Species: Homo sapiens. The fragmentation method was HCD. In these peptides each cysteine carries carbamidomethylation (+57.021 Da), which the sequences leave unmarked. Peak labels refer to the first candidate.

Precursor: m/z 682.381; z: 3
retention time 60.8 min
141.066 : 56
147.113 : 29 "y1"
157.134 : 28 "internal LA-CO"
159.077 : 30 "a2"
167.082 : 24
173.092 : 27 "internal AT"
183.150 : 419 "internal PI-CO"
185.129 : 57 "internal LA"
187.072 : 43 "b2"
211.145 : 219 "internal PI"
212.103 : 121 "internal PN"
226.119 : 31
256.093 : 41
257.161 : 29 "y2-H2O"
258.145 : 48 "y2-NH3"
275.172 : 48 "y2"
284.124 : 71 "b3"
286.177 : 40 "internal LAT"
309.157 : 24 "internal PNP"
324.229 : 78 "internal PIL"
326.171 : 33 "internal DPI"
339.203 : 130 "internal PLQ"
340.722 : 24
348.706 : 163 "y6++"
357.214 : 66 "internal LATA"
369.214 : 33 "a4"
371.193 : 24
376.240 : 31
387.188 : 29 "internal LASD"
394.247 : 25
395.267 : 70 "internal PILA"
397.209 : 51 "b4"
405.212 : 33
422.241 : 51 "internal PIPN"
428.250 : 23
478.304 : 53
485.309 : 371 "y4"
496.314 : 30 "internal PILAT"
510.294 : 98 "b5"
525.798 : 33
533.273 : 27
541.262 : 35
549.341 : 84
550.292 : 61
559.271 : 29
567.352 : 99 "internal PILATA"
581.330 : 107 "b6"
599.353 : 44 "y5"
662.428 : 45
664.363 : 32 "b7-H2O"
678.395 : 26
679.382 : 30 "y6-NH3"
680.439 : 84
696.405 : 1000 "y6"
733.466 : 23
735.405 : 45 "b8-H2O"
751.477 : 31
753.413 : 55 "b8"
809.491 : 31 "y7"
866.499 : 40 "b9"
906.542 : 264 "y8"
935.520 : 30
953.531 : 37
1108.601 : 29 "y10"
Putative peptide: ADPILATALASDPIPNPLQK (prob. 0.99)
Mods: none
Formula: C92H153N23O29
Calculated monoisotopic mass: 2044.1205 Da
Matched intensity: 82%
Protein: Tumor necrosis factor receptor superfamily member 1A (TNFRSF1A, P19438)
Residues: 321-340
Organism: Homo sapiens